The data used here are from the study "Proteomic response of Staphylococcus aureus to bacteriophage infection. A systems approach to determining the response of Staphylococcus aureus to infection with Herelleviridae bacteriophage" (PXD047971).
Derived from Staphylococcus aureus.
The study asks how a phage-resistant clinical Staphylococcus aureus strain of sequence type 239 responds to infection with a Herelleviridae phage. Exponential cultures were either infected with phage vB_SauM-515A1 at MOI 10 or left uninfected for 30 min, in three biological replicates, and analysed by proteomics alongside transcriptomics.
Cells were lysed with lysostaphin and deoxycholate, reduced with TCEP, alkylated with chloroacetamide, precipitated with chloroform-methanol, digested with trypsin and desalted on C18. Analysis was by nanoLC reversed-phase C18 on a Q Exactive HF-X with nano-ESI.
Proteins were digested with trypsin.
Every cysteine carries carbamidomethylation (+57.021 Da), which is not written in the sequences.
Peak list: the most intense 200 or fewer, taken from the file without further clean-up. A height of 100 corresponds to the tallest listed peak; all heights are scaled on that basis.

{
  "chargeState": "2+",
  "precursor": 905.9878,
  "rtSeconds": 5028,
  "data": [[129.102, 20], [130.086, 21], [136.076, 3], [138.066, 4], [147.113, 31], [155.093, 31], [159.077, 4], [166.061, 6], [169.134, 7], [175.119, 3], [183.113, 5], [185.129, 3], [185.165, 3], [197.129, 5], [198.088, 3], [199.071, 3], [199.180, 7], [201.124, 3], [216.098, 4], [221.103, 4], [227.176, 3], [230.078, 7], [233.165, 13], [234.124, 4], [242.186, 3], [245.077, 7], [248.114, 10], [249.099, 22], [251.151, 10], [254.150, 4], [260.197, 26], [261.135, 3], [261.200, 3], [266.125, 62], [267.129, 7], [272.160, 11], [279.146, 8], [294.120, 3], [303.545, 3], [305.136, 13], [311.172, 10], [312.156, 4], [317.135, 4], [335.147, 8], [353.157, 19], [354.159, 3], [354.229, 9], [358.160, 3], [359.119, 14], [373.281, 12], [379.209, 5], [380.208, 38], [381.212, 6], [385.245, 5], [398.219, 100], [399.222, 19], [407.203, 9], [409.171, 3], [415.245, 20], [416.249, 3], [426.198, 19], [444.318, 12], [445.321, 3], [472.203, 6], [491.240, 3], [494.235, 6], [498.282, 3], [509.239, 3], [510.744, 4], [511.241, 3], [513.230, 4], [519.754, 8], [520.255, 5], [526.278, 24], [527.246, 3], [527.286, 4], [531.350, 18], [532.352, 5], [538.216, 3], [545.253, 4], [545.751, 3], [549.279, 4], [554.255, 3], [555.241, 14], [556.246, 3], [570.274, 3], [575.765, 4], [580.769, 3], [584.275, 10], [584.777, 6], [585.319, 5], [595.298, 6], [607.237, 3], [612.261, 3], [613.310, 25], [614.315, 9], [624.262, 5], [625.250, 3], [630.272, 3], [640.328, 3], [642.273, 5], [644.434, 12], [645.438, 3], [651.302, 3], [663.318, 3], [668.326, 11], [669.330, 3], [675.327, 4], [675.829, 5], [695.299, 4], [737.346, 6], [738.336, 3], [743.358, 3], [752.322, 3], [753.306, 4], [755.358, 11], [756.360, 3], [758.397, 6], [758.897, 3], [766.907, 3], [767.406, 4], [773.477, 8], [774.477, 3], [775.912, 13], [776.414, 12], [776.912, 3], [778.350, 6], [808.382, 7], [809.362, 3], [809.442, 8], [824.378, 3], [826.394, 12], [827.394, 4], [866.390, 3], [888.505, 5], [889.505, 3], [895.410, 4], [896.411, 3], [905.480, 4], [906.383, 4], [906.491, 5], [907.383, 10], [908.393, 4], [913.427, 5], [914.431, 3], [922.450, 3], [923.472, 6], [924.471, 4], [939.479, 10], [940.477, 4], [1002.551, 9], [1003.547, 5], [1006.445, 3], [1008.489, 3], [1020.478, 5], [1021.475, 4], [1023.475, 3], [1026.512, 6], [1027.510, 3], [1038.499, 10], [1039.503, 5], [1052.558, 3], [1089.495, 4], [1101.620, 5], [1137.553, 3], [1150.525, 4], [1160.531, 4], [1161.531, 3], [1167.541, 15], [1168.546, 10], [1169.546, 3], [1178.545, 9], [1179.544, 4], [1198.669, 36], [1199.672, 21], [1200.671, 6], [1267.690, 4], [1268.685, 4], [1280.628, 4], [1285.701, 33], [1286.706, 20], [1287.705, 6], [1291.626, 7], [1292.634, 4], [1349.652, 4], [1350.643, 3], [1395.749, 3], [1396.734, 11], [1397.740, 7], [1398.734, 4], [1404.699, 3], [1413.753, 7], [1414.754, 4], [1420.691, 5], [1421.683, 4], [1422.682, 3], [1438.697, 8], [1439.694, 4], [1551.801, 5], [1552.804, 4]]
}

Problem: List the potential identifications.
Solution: FIHQSPVNDELSALIK
Assignment confidence: 99%
Other possibilities: n/a

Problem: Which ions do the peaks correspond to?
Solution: y1+ at 147.11 | y2+ at 260.20 | y3+ at 373.28 | y4+ at 444.32 | y5+ at 531.35 | y6+ at 644.43 | y7+ at 773.48 | y8+ at 888.51 | y9+ at 1002.55 | y10+ at 1101.62 | y11+ at 1198.67 | y12+ at 1285.70 | y13+ at 1413.75 | y14++ at 775.91 | b3+ at 398.22 | b4+ at 526.28 | b5+ at 613.31 | b8+ at 923.47 | b9+ at 1038.50 | b9++ at 519.75 | b10+ at 1167.54 | b10++ at 584.28 | b11+ at 1280.63 | b13+ at 1438.70 | y1-H2O+ at 129.10 | y1-NH3+ at 130.09 | y2-H2O+ at 242.19 | y12-H2O+ at 1267.69 | y12-NH3+ at 1268.69 | y13-H2O+ at 1395.75 | y13-NH3+ at 1396.73 | y14-H2O++ at 766.91 | y14-NH3++ at 767.41 | b3-H2O+ at 380.21 | b5-H2O+ at 595.30 | b9-H2O++ at 510.74 | b10-NH3+ at 1150.53 | b10-NH3++ at 575.77 | b12-H2O+ at 1349.65 | b12-H2O++ at 675.33 | b13-H2O+ at 1420.69 | a2+ at 233.17 | a4+ at 498.28 | SA internal at 159.08 | PV-CO internal at 169.13 | LS-H2O internal at 183.11 | AL internal at 185.13 | PV internal at 197.13 | QS-H2O internal at 198.09 | LI-CO internal at 199.18 | LS internal at 201.12 | QS internal at 216.10 | LI internal at 227.18 | ND internal at 230.08 | DE internal at 245.08 | IH internal at 251.15 | LSA-H2O internal at 254.15 | HQ internal at 266.13 | LSA internal at 272.16 | PVN internal at 311.17 | HQS-H2O internal at 335.15 | HQS internal at 353.16 | DEL internal at 358.16 | NDE internal at 359.12 | IHQ internal at 379.21 | LSAL internal at 385.25 | PVND internal at 426.20 | NDEL internal at 472.20 | PVNDE internal at 555.24 | PVNDEL internal at 668.33 | y2+ isotope at 261.20 | HQ internal isotope at 267.13 | HQS internal isotope at 354.16 | b3-H2O+ isotope at 381.21 | b3+ isotope at 399.22 | y4+ isotope at 445.32 | b9-H2O++ isotope at 511.24 | b9++ isotope at 520.26 | b4+ isotope at 527.29 | y5+ isotope at 532.35 | PVNDE internal isotope at 556.25 | b10++ isotope at 584.78 | b5+ isotope at 614.32 | y6+ isotope at 645.44 | PVNDEL internal isotope at 669.33 | b12-H2O++ isotope at 675.83 | y7+ isotope at 774.48 | y14++ isotope at 776.41 | y14++ 2nd isotope at 776.91 | y8+ isotope at 889.51 | b8+ isotope at 924.47 | y9+ isotope at 1003.55 | b9+ isotope at 1039.50 | b10+ isotope at 1168.55 | b10+ 2nd isotope at 1169.55 | y11+ isotope at 1199.67 | y11+ 2nd isotope at 1200.67 | y12+ isotope at 1286.71 | y12+ 2nd isotope at 1287.71 | y13-NH3+ isotope at 1397.74 | y13-NH3+ 2nd isotope at 1398.73 | y13+ isotope at 1414.75 | b13-H2O+ isotope at 1421.68 | b13-H2O+ 2nd isotope at 1422.68 | b13+ isotope at 1439.69